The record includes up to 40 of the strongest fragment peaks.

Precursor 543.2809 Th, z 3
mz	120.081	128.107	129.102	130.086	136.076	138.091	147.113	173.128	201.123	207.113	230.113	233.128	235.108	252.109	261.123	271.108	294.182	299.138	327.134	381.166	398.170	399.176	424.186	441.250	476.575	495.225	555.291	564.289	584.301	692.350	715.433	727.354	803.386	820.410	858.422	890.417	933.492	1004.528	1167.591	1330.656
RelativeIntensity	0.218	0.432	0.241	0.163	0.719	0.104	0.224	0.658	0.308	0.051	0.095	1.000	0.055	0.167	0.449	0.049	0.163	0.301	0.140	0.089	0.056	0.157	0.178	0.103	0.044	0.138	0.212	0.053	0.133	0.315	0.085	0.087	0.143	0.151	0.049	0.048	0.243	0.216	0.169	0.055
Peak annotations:
147.113 → y1 +K
294.182 → y2 +F
441.250 → y3 +F
555.291 → y4 +N
692.350 → y5 +H
820.410 → y6 +Q
933.492 → y7 +L
1004.528 → y8 +A
1167.591 → y9 +Y
584.301 → y9 2+
1330.656 → y10 +Y
476.575 → y11 3+ +P
201.123 → b2 +VT
129.102 → y1-H2O
130.086 → y1-NH3
803.386 → y6-NH3
173.128 → a2
207.113 → internal YA-CO
233.128 → internal PY-CO
235.108 → internal YA
252.109 → internal HN
261.123 → internal PY
299.138 → internal YY-CO
327.134 → internal YY
398.170 → internal YYA
399.176 → internal HNF
424.186 → internal PYY
495.225 → internal PYYA
120.081 → imm F
136.076 → imm Y
Assignment: VTPYYALQHNFFK 0.99
Error: +0.9 ppm
Backbone bonds with an ion: 11 of 12
Order not fixed by the main ion series: V1-T2

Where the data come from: Enzymatic digestion was performed using trypsin. Spectrometer: Orbitrap Fusion.